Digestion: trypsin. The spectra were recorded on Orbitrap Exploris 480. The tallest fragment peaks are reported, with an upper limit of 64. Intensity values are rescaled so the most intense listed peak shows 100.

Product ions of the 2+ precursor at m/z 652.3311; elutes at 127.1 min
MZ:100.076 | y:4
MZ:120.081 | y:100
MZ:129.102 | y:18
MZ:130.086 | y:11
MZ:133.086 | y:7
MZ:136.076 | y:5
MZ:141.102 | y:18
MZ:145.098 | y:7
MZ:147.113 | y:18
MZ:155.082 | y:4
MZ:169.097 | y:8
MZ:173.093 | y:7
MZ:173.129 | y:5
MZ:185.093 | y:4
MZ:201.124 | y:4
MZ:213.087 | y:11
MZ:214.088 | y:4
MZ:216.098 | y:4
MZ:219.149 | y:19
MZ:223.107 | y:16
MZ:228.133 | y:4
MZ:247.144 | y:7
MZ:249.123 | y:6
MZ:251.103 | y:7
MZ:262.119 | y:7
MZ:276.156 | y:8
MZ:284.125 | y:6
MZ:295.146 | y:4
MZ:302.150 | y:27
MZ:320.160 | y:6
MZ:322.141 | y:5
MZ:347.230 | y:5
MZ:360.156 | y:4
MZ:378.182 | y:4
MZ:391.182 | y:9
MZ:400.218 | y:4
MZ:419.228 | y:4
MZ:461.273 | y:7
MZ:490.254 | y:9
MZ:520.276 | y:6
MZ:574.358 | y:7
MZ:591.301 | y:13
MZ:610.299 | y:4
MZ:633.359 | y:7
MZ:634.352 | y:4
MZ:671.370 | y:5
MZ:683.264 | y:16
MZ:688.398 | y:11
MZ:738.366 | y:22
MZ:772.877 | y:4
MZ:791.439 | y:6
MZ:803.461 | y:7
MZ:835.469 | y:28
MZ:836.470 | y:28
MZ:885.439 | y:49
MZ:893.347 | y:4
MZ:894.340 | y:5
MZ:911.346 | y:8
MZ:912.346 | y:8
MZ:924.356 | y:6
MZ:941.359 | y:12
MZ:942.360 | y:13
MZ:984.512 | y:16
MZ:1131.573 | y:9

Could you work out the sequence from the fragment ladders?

For the precursor at m/z 652.3311 in charge state 2+, the neutral mass is 1302.648 Da.

Reading from the C-terminal end, the y series starts at water plus a proton (19.018):
y1 147.113: +128.095 = K
y2 276.156: +129.043 = E
y3 391.182: +115.026 = D
y4 490.254: +99.072 = V
y5 591.301: +101.047 = T
y6 738.366: +147.065 = F
y7 885.439: +147.073 = F
y8 984.512: +99.073 = V
y9 1131.573: +147.061 = F
End of the y ladder to MH+: 172.08 = a gap that fits A + T (order open)

Starting from a proton (1.007), the b series reads from the N-terminus:
b2 173.093: +172.086 = a gap that fits A + T (order open)
b3 320.160: +147.067 = F
b4 419.228: +99.068 = V

The steps fix [gap 172.086]FVFFTVDEK, where a mass stands for residues that they leave open.

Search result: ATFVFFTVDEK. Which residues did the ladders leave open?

AT accounts for the 172.086 gap (calc. 172.085).
The peptide's calculated mass is 1302.650 Da.

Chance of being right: 0.99
Peaks accounted for: 120.081 (imm. F), 129.102 (y1-H2O+), 130.086 (y1-NH3+), 145.098 (a2+), 147.113 (y1+), 155.082 (b2-H2O+), 173.093 (b2+), 173.129 (internal-TV-CO), 201.124 (internal-TV), 219.149 (internal-FV-CO), 247.144 (internal-FV), 249.123 (internal-TF), 276.156 (y2+), 295.146 (internal-FF), 302.150 (b3-H2O+), 320.160 (b3+), 391.182 (y3+), 419.228 (b4+), 490.254 (y4+), 591.301 (y5+), 738.366 (y6+), 885.439 (y7+), 984.512 (y8+), 1131.573 (y9+)
Further peaks fit a co-eluting peptide: SYAYFM(ox)VGAM(ox)GLLSSAGAK (3+, m/z 652.65): 251.103 (b2+), 322.141 (b3+), 520.276 (y6+), 633.359 (y7+), 803.461 (y9+)